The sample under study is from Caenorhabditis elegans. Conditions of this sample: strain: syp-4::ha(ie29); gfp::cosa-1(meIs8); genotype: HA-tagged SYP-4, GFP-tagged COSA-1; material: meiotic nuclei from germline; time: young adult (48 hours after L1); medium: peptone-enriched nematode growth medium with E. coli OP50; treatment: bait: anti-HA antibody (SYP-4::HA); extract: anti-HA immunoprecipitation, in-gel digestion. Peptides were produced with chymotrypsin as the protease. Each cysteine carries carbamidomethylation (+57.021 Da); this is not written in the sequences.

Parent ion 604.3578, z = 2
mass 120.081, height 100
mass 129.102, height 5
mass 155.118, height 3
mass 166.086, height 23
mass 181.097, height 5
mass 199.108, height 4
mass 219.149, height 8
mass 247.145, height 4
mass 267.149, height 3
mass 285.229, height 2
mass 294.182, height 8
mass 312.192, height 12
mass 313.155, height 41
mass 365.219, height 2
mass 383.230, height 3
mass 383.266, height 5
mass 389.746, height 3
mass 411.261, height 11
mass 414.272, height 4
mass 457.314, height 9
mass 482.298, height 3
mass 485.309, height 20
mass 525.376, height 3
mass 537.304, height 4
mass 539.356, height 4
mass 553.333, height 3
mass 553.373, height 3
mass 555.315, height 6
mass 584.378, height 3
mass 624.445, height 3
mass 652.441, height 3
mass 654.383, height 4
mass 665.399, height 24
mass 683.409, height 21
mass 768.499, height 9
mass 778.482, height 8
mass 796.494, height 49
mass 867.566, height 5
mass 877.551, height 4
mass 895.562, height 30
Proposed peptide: KITAAPTLVFF
Match confidence: very strong
Modifications: none
Chemical formula: C60H94N12O14
Monoisotopic mass: 1206.7012 Da
Precursor error: -0.2 ppm
Bonds covered: 6 of 10
Source protein: Glutaredoxin 3 (glrx-3, H2KZJ5)
Organism: Caenorhabditis elegans
Identified fragments: 120.081 -> imm(F) | 166.086 -> y1 | 181.097 -> internal PT-18 | 199.108 -> internal PT | 219.149 -> internal VF-28 | 247.145 -> internal VF | 294.182 -> internal PTL-18 | 312.192 -> internal PTL | 313.155 -> y2 | 383.230 -> internal APTL | 389.746 -> b8-18^2 | 411.261 -> internal PTLV | 414.272 -> b4 | 457.314 -> a5 | 485.309 -> b5 | 665.399 -> b7-18 | 683.409 -> b7 | 768.499 -> a8 | 778.482 -> b8-18 | 796.494 -> b8 | 867.566 -> a9 | 877.551 -> b9-18 | 895.562 -> b9